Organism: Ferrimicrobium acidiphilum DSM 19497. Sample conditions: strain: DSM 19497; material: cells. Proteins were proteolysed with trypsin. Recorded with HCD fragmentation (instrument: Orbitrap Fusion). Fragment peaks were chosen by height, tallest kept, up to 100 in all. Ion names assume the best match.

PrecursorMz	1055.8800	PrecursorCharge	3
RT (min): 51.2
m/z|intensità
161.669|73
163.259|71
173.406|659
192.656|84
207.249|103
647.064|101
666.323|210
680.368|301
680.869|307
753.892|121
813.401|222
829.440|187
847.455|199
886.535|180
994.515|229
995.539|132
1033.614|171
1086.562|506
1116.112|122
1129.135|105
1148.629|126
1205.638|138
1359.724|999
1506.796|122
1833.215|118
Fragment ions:
- y8, 886.535
- y9, 1033.614
- y10, 1148.629
- y13, 1359.724
- y13^2, 680.368
- y14, 1506.796
- y14^2, 753.892
- y22^2, 1086.562
- b8, 847.455
- b9, 994.515
- b12, 1205.638
- b8-H2O, 829.440
- y13^2 M+1, 680.869
Best candidate: VLFTGDTLFPGGPGATQFPGGDFPTIISSLR 90%
Monoisotopic mass: 3164.6183 Da
Intensity explained: 64%
Bond coverage: 8 of 30
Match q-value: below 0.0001
Protein's organism: Ferrimicrobium acidiphilum